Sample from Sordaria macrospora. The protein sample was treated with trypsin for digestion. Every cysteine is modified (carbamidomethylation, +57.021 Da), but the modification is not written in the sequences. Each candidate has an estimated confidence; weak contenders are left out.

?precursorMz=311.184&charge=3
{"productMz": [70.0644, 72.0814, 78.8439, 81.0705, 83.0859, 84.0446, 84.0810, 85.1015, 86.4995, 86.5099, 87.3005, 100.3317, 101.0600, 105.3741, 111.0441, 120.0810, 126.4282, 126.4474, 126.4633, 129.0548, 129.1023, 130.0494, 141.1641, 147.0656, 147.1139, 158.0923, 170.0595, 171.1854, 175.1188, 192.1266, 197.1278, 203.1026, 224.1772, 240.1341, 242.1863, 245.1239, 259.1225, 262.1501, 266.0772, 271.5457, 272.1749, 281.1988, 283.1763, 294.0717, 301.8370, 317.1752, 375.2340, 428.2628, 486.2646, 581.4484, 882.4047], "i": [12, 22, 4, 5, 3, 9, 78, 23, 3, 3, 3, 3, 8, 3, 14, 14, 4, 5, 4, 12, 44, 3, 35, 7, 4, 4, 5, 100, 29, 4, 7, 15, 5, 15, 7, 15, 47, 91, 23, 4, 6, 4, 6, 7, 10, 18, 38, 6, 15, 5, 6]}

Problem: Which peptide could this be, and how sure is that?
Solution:
1. KLWELSR - 98%

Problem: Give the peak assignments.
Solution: 84.0446 is imm. E-H2O; 84.0810 is imm. K-NH3; 158.0923 is y1-NH3; 175.1188 is y1; 224.1772 is b2-H2O; 242.1863 is b2; 245.1239 is y2-NH3; 262.1501 is y2; 375.2340 is y3; 428.2628 is b3; 486.2646 is y4-H2O